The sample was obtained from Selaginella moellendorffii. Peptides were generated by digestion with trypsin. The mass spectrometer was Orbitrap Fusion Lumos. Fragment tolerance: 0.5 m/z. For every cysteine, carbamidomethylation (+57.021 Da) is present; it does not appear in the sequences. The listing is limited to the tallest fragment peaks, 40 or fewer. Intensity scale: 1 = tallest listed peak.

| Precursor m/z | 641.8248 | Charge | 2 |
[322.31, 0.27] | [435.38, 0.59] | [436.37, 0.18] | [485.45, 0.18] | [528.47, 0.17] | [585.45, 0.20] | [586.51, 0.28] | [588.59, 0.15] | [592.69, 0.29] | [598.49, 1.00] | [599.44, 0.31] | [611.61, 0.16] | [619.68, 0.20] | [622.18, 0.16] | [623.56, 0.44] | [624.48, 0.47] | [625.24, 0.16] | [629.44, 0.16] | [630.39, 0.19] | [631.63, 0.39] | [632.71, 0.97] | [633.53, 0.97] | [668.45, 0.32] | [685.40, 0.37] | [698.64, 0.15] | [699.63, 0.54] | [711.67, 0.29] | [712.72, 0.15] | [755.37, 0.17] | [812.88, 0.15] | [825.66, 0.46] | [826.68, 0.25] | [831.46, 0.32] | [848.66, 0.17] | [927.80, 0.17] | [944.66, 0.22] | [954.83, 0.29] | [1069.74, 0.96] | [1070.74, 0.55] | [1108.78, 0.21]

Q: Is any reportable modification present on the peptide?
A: None to report.

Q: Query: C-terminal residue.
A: Arginine, written R.

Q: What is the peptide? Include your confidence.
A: VNDENLYLFR [99%]

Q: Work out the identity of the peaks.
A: y2 at 322.31, y3 at 435.38, y3 isotope at 436.37, y9++ at 592.69, y4 at 598.49, y4 isotope at 599.44, precursor-H2O++ at 632.71, b6 at 685.40, y5 at 711.67, y5 isotope at 712.72, y6 at 825.66, y6 isotope at 826.68, b7 at 848.66, b8-NH3 at 944.66, y7 at 954.83, y8 at 1069.74, y8 isotope at 1070.74, b9 at 1108.78

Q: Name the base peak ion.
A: Peak at m/z 598.49, assigned y4: the last 4 residues (YLFR), charge 1+.

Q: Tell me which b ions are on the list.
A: b6, b7 and b9.

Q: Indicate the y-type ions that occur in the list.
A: y2, y3, y4, y5, y6, y7, y8 and y9.

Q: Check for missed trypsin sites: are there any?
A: No, none.